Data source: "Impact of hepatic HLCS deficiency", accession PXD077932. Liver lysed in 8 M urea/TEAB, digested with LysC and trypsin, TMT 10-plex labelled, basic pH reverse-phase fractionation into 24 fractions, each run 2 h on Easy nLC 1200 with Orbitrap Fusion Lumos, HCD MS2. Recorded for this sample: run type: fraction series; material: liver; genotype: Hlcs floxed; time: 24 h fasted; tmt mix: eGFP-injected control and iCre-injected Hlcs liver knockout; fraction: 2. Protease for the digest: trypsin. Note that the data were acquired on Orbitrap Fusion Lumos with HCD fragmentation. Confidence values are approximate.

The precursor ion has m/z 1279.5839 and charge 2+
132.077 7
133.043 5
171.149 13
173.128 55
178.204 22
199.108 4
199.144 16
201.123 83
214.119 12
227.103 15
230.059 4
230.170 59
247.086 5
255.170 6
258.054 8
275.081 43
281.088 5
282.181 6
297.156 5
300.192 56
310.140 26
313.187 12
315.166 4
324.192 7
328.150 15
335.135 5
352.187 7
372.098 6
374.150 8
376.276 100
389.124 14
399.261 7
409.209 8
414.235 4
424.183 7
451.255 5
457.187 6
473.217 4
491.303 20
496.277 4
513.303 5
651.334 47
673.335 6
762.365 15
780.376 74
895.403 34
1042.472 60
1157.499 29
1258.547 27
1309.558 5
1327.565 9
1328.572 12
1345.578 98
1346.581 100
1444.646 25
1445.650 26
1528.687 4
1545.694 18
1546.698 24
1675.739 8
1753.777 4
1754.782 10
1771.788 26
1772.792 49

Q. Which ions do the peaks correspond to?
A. y1 (376.276) | y2 (491.303) | y3 (651.334) | y4 (780.376) | y5 (895.403) | y6 (1042.472) | y7 (1157.499) | y8 (1258.547) | y9 (1345.578) | y10 (1444.646) | y11 (1545.694) | y13 (1771.788) | b2 (201.123) | b3 (300.192) | b4 (399.261) | b5 (513.303) | b6 (673.335) | y4-18 (762.365) | y9-18 (1327.565) | y13-18 (1753.777) | b3-18 (282.181) | b5-17 (496.277) | a2 (173.128) | VV-28 internal (171.149) | PE-28 internal (199.108) | VV internal (199.144) | VN internal (214.119) | PE internal (227.103) | NC(+57.02)-28 internal (247.086) | NC(+57.02) internal (275.081) | PET-18 internal (310.140) | VVN internal (313.187) | PET internal (328.150) | VNC(+57.02) internal (374.150) | NC(+57.02)N internal (389.124) | VVNC(+57.02) internal (473.217) | immonium C(cam) (133.043) | cleaved tag (230.170) | y9-18 isotope (1328.572) | y9 isotope (1346.581) | y10 isotope (1445.650) | y11 isotope (1546.698) | y13 isotope (1772.792)

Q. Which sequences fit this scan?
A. TVVVNC(+57.02)NPETVSTDFDEC(+57.02)DK(+229.16) 99%

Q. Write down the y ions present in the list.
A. y1, y2, y3, y4, y5, y6, y7, y8, y9, y10, y11 and y13.